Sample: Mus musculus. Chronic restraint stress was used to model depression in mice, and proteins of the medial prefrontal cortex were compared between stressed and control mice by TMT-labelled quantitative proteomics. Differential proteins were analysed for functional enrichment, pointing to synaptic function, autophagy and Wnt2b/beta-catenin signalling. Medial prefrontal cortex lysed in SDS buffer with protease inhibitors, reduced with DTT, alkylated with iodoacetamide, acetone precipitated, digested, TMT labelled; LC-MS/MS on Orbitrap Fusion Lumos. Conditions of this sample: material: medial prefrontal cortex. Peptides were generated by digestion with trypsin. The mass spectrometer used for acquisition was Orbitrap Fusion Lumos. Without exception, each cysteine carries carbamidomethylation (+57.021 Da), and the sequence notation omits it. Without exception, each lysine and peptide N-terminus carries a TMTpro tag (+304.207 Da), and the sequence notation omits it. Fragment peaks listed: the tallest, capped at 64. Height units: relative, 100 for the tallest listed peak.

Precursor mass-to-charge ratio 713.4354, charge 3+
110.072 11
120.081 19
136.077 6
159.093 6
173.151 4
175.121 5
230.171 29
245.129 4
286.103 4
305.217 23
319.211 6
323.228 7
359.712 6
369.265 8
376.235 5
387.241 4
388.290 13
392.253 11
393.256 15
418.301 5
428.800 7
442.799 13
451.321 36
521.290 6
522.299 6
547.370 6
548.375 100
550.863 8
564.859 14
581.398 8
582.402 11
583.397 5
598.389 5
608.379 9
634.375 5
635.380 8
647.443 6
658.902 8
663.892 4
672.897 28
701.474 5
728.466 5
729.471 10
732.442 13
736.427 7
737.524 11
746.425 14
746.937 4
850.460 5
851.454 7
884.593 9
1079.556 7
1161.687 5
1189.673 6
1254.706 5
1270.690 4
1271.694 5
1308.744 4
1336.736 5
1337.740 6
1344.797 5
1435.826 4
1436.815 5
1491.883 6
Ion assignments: 451.321 [y(1)+ +K], 548.375 [y(2)+ +P], 647.443 [y(3)+ +V], 1254.706 [y(8)+], 737.524 [b(1)+ +K], 369.265 [b(1)++], 884.593 [b(2)+ +F], 442.799 [b(2)++], 564.859 [b(4)++ +PF], 608.379 [b(5)++ +S], 1344.797 [b(6)+ +E], 672.897 [b(6)++], 746.425 [b(7)++ +F], 663.892 [b(6)-H2O++], 245.129 [FP internal], 120.081 [immonium F], 305.217 [whole tag]
Leading candidate: KFPFSEFVPK (confidence 99%)
Modifications: only the fixed ones
Chemical formula: C86[13C]21H163N15[15N]6O23
Precursor error: +4.0 ppm
Share of listed intensity explained: 48%
Bond coverage: 8 of 9
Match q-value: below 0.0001
Species: Mus musculus
Neutral mass: 2137.284 Da